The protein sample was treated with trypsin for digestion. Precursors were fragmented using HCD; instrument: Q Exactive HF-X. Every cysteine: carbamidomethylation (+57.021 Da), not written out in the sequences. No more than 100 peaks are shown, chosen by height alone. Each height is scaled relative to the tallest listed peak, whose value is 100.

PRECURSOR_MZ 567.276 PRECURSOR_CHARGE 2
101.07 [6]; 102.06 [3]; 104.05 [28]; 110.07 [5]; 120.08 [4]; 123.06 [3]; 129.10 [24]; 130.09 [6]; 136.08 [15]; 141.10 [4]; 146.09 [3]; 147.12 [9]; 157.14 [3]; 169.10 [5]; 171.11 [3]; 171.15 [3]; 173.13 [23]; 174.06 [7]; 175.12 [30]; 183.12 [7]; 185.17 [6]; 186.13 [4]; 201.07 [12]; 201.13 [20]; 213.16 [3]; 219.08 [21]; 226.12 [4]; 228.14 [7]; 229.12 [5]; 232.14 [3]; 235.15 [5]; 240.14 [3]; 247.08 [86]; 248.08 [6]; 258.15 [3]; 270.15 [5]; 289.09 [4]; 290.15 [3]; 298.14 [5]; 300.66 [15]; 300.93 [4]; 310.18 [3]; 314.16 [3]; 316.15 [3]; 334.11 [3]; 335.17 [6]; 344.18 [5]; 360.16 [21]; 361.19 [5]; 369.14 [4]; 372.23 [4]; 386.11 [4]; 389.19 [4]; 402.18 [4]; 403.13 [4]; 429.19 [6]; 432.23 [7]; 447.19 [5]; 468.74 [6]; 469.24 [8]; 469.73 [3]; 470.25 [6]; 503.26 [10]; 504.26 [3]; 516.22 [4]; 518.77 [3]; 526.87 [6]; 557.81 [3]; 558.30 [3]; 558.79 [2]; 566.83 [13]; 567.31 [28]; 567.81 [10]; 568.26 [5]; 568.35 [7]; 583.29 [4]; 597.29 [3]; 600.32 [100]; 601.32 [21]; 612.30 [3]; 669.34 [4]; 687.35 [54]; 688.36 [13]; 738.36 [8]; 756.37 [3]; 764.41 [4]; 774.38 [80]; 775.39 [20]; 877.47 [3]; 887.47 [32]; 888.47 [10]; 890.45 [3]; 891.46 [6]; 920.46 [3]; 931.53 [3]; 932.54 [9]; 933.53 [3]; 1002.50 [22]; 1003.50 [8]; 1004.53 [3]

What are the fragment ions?
y1 +R 175.12, y2 +D 290.15, y3 +A 361.19, y4 +A 432.23, y5 +A 503.26, y6 +P 600.32, y6++ 300.66, y7 +S 687.35, y7++ 344.18, y8 +S 774.38, y9 +L 887.47, y10 +D 1002.50, b2 +MD 247.08, b3 +L 360.16, b4 +S 447.19, y6-NH3 583.29, y7-H2O 669.34, y7-H2O++ 335.17, y8-H2O 756.37, b4-H2O 429.19, b5-H2O 516.22, a2 219.08, internal PA-CO 141.10, internal PA 169.10, internal LS-CO 173.13, internal LS-H2O 183.12, internal LS 201.13, internal DL 229.12, internal PAA 240.14, internal DLS-H2O 298.14, internal DLS 316.15, immonium M 104.05, b2 13C 248.08, y6 13C 601.32, y7 13C 688.36, y8 13C 775.39, y9 13C 888.47, y10 13C 1003.50

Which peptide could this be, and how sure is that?
- MDLSSPAAADR, probability 99%

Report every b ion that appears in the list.
b2, b3 and b4.

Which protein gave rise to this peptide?
Putative transcriptional regulator, AsnC/Lrp family (BTBSAS_80006, A0A2X0PY00, Brochothrix thermosphacta), residues 29 to 39; number of other genes with the same peptide: 1.

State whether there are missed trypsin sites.
It has none.

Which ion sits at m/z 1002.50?
The peak at m/z 1002.50 is assigned to y10, which represents the last 10 residues (DLSSPAAADR), charge 1+.